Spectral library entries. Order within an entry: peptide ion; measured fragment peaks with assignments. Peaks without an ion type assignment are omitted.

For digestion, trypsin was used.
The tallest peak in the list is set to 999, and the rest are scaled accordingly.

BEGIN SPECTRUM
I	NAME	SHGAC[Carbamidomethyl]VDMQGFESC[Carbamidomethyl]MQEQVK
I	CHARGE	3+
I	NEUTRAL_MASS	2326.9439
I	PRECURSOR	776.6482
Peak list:
133.046 Th, 89 [C(cam) immonium]
147.117 Th, 113 [y1]
225.103 Th, 364 [b2]
246.188 Th, 79 [y2]
248.084 Th, 64 [b5-H2O²⁺]
260.111 Th, 201 [int(C[Carbamidomethyl]V)]
282.128 Th, 187 [b3]
325.165 Th, 107 [a4]
353.157 Th, 163 [b4]
357.211 Th, 128 [y3-NH3]
375.140 Th, 108 [int(C[Carbamidomethyl]VD)]
377.112 Th, 63 [int(ESC[Carbamidomethyl])]
485.194 Th, 102 [b9-NH3²⁺]
485.279 Th, 113 [y4-H2O]
503.273 Th, 79 [y4]
507.167 Th, 79 [int(SC[Carbamidomethyl]MQ)]
513.188 Th, 384 [b5]
612.258 Th, 83 [b6]
613.332 Th, 78 [y5-H2O]
631.331 Th, 113 [y5]
709.262 Th, 83 [b7-H2O]
727.275 Th, 999 [b7]
762.392 Th, 74 [y6]
858.316 Th, 84 [b8]
922.409 Th, 93 [y7]
986.358 Th, 73 [b9]
1009.440 Th, 94 [y8]
1025.359 Th, 98 [b10-H2O]
1043.405 Th, 99 [b10]
1138.480 Th, 94 [y9]
END SPECTRUM
Confidence: 99%

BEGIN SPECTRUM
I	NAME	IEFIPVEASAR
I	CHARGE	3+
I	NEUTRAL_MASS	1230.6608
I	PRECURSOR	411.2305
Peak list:
120.086 Th, 347 [F immonium]
175.124 Th, 468 [y1]
183.152 Th, 525 [int(IP-CO)]
211.151 Th, 232 [int(IP)]
215.148 Th, 404 [a2]
229.127 Th, 290 [y2-NH3]
243.139 Th, 999 [b2]
270.110 Th, 237 [int(EAS-H2O)]
288.124 Th, 173 [int(EAS)]
315.181 Th, 115 [y3-H2O]
333.194 Th, 583 [y3]
362.201 Th, 173 [a3]
365.203 Th, 131 [y7²⁺]
390.212 Th, 525 [b3]
404.214 Th, 426 [y4]
475.293 Th, 364 [a4]
503.280 Th, 174 [b4]
515.253 Th, 578 [y5-H2O]
533.279 Th, 899 [y5]
729.395 Th, 462 [y7]
END SPECTRUM
Confidence: 99%